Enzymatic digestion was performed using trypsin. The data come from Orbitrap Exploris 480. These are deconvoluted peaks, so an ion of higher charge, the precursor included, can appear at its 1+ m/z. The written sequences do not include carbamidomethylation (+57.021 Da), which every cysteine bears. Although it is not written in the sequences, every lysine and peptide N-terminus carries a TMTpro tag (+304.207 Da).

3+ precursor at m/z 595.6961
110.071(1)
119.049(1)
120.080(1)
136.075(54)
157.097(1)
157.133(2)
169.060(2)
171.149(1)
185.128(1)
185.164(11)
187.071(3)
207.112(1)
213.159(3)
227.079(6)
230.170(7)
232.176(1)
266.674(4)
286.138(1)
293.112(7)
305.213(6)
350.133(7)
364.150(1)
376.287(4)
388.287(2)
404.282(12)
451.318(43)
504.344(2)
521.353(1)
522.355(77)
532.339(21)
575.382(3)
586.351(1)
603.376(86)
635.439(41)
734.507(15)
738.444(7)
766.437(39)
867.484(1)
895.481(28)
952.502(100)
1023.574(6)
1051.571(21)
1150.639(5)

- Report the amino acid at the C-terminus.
  K, that is, lysine.

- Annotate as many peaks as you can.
  451.318 [y1 +K] | 522.355 [y2 +A] | 635.439 [y3 +I] | 734.507 [y4 +V] | 404.282 [b1 +V] | 532.339 [b2 +Q] | 603.376 [b3 +A] | 766.437 [b4 +Y] | 895.481 [b5 +E] | 952.502 [b6 +G] | 1051.571 [b7 +V] | 1150.639 [b8 +V] | 586.351 [b3-NH3] | 376.287 [a1] | 504.344 [a2] | 575.382 [a3] | 738.444 [a4] | 867.484 [a5] | 1023.574 [a7] | 157.097 [int GV] | 157.133 [int IA-CO] | 169.060 [int EG-H2O] | 185.128 [int IA] | 185.164 [int VI-CO] | 187.071 [int EG] | 213.159 [int VI] | 286.138 [int EGV] | 293.112 [int YE] | 350.133 [int YEG] | 364.150 [int AYE] | 136.075 [Y immonium] | 305.213 [intact tag]

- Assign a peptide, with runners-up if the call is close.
  VQAYEGVVIAK (99%)

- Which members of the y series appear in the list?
  y1, y2, y3 and y4.

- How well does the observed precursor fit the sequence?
  Theory gives m/z 595.6970; the error is then -1.6 ppm.